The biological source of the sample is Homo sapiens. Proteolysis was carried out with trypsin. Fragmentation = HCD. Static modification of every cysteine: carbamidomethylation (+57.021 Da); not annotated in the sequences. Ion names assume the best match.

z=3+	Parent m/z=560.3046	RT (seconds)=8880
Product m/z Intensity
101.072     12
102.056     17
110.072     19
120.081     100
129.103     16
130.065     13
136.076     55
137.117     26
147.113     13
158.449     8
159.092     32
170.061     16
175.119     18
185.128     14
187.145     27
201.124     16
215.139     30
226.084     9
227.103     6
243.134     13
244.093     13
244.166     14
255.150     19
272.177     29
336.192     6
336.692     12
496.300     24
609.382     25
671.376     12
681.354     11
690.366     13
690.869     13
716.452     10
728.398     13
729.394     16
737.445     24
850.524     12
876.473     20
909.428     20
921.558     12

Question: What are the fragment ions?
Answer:
mz,ion
159.092,Imm-W
272.177,a2
609.382,y5
737.445,y6
496.300,y4
110.072,Imm-H
175.119,y1
102.056,Imm-E
690.869,y12^2 isotope
690.366,y12^2
850.524,y7
921.558,y8
101.072,Imm-Q

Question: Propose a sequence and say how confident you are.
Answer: WLEEEAALQLALHR
Chance of being right: 99%

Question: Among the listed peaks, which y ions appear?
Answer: y1, y4, y5, y6, y7, y8 and y12.

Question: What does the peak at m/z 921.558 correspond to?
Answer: The peak at m/z 921.558 is assigned to y8, which represents the last 8 residues (ALQLALHR), charge 1+.